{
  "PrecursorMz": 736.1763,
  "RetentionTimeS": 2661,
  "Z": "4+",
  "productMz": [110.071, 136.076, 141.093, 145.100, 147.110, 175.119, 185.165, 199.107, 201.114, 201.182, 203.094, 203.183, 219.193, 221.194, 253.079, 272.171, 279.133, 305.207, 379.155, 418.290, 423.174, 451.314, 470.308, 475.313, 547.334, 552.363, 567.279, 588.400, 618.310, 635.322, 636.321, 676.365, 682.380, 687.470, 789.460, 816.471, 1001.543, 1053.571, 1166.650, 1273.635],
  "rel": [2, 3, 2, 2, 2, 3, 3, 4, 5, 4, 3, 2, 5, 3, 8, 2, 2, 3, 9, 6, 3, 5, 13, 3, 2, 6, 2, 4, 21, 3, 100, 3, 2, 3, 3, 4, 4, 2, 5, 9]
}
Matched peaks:
418.290,b1+
451.314,y1+
475.313,b2+
552.363,y2+
588.400,b3+
687.470,b4+
1001.543,b13-NH3++
Peptide call: [iTRAQ8plex]-LGIVETNPDK[iTRAQ8plex]LTEEEITK[iTRAQ8plex] (prob. 0.90)
Modifications: an iTRAQ 8-plex tag on the N-terminus, an iTRAQ 8-plex tag on K10 and an iTRAQ 8-plex tag on K18
Chemical formula: C109[13C]21H221N30[15N]3O42
Calculated mass: 2940.6787 Da
Error: -0.9 ppm
Precursor neutral mass: 2940.676 Da

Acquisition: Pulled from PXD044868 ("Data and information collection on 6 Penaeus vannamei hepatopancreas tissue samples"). The material is from Penaeus vannamei. Recorded for this sample: material: hepatopancreas; treatment: white spot syndrome virus infection; time: 12 h post infection. The protease used was trypsin. The peptides were measured on Q Exactive HF.